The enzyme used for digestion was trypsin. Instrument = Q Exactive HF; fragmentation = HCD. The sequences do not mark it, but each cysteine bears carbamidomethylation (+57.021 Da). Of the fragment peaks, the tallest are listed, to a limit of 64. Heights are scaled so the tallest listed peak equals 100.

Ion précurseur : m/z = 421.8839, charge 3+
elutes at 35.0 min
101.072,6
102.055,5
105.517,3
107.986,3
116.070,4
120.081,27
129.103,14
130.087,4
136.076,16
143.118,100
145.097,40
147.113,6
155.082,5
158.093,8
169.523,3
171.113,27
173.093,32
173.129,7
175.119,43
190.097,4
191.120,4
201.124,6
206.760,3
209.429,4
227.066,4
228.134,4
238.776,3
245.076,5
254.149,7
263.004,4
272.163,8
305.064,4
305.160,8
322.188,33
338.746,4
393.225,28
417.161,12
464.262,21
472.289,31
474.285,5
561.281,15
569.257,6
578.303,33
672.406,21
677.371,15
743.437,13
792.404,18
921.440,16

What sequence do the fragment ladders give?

Precursor: m/z 421.8839; charge: 3+; neutral mass: 1262.630 Da.

y series from the C-terminal end, starting value H2O + H+ (19.018):
y1 175.119: +156.101 = R
y2 322.188: +147.069 = F
y3 393.225: +71.037 = A
y4 464.262: +71.037 = A
y5 578.303: +114.041 = N
y6 677.371: +99.068 = V
y7 792.404: +115.033 = D
y8 921.440: +129.036 = E
How far from the last y ion to MH+? 342.20 = a gap, perhaps R + W

Beginning at a proton (1.007), read the b ions from the N-terminus:
b2 171.113: +170.106 = a gap, perhaps A + V, or G + L/I
b3 272.163: +101.050 = T

b 272.163 plus y 921.440 differs from the neutral mass plus two protons by 71.04 = A

So far the sequence reads <gap 170.106>TAEDVNAAFR, with masses in place of the unread parts.

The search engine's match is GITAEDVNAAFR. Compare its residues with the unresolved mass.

- GI: calculated 170.106, observed 170.106
Total: 1262.626 Da calculated, 1262.630 Da from the precursor.

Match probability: 0.99
Ion assignments: 143.12 (a2) | 175.12 (y1) | 145.10 (internal TA-CO) | 322.19 (y2) | 578.30 (y5) | 173.09 (internal TA) | 393.23 (y3) | 171.11 (b2) | 120.08 (F immonium) | 464.26 (y4) | 792.40 (y7) | 921.44 (y8) | 677.37 (y6) | 561.28 (y5-NH3) | 417.16 (internal TAED) | 272.16 (b3) | 305.16 (y2-NH3) | 158.09 (y1-NH3) | 254.15 (b3-H2O) | 569.26 (b6-H2O) | 155.08 (internal TA-H2O) | 102.06 (E immonium) | 245.08 (internal ED) | 227.07 (internal ED-H2O)